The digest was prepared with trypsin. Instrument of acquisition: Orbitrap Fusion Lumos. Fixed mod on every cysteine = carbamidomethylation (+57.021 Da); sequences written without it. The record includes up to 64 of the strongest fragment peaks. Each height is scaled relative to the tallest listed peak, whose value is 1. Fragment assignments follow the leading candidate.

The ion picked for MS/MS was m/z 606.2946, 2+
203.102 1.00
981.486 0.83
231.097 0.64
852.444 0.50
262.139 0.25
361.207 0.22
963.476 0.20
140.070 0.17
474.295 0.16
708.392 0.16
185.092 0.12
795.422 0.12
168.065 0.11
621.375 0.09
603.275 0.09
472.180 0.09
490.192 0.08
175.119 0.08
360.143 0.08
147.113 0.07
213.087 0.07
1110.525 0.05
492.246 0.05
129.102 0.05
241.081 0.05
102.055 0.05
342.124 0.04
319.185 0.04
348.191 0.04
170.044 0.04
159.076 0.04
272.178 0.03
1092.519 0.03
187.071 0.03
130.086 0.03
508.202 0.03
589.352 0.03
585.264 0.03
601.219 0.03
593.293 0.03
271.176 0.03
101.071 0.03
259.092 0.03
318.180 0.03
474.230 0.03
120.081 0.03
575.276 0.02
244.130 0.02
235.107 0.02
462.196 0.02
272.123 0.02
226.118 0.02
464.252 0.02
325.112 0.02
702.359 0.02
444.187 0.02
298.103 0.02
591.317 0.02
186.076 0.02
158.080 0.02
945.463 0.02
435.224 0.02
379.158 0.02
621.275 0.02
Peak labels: immonium E 102.055; immonium F 120.081; y1-H2O 129.102; y1-NH3 130.086; y1 147.113; int EG-CO 159.076; int EG 187.071; a2 203.102; b2-H2O 213.087; b2 231.097; int SF 235.107; int EE-H2O 241.081; y2-H2O 244.130; int EE 259.092; y2 262.139; int SFL 348.191; b3 360.143; y3 361.207; int GSSF 379.158; int SSFL 435.224; y4 474.295; y6 708.392; y7 795.422; y8 852.444; y9-H2O 963.476; y9 981.486; y10-H2O 1092.519; y10 1110.525
Potential peptides:
- TEEGSSFLVDK, probability 99%
Calculated monoisotopic mass: 1210.5717 Da
Share of listed intensity explained: 75%
Cleavages seen: 9 of 10
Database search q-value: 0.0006
Observed mass: 1210.575 Da
Stretches of unproven order: S6-F7